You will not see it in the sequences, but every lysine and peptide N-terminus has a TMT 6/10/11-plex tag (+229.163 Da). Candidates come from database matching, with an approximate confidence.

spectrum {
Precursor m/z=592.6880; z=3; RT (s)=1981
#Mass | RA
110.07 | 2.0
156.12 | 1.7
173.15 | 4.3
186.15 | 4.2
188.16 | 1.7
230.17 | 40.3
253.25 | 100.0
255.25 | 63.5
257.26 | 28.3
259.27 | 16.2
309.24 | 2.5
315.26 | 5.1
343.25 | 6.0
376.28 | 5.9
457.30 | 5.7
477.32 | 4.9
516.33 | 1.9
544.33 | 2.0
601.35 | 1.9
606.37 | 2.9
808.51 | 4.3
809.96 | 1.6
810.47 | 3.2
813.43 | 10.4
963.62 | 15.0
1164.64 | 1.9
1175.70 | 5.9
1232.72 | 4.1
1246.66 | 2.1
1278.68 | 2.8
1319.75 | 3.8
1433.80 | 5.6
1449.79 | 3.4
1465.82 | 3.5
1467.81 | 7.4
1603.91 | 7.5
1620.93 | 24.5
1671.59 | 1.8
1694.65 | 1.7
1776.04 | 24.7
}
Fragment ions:
376.28,y1
477.32,y2
606.37,y3
963.62,y4
1175.70,y6
1232.72,y7
1319.75,y8
1433.80,y9
343.25,b1
457.30,b2
544.33,b3
601.35,b4
813.43,b6
315.26,a1
516.33,a3
1776.04,p
230.17,whole tag
Leading candidate: LNSGPDKETK
Probability correct: 99%
Could also be: n/a
Mods: only the fixed ones
Calculated mass: 1775.0397 Da
Precursor error: +1.4 ppm
Share of listed intensity explained: 33%
Cleavages seen: 8 of 9
Protein: ATP synthase subunit gamma, mitochondrial (KIW84_040333, A0A9D4X9X4)
Location: 137-146
Neutral mass: 1775.042 Da
Order taken from the database: P5-D6

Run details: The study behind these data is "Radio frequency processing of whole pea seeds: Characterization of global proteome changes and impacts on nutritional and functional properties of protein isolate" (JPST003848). Derived from Lathyrus oleraceus subsp. oleraceus. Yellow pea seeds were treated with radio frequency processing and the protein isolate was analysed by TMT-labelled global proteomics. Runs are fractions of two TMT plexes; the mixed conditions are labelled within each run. Sample conditions: material: seed protein isolate. Proteins were proteolysed with trypsin. Instrument = Q Exactive.